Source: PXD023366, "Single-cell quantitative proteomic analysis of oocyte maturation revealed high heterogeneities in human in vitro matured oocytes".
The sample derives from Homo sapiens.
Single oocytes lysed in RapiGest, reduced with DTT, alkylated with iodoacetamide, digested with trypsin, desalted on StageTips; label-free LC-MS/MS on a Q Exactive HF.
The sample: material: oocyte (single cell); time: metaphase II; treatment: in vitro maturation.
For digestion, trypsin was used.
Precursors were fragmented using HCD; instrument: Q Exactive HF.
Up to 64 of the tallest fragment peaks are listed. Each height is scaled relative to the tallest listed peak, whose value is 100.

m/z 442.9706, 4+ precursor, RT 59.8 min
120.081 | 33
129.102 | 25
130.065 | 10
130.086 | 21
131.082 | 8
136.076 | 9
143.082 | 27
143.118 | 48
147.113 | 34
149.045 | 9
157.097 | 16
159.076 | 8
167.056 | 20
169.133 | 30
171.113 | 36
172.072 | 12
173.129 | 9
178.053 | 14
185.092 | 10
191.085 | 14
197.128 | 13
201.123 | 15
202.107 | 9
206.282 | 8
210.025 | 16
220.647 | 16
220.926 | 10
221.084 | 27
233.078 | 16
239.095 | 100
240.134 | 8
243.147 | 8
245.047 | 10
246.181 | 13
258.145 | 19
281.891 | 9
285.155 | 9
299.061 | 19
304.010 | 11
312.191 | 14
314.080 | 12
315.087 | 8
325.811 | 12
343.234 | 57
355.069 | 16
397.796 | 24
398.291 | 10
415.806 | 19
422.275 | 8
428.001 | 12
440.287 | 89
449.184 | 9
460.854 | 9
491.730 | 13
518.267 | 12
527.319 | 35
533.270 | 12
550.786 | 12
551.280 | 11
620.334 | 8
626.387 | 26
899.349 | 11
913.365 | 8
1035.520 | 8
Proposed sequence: VASMDSIGNLMVSPPVK and an aluminium ion in place of three protons (+23.958 Da), position not fixed by the fragments
Conf.: strong, 90%
Protein match: Inactive protein-arginine deiminase type-6 (PADI6, Q6TGC4); Protein positions: 410-426; Neutral mass: 1767.853 Da
Annotation: 147.11: y1; 246.18: y2; 343.23: y3; 440.29: y4; 220.65: y4++; 527.32: y5; 626.39: y6; 171.11: b2; 258.15: b3; 899.35: b9; 129.10: y1-H2O; 130.09: y1-NH3; 422.28: y4-H2O; 240.13: b3-H2O; 143.12: a2; 285.16: internal-IGN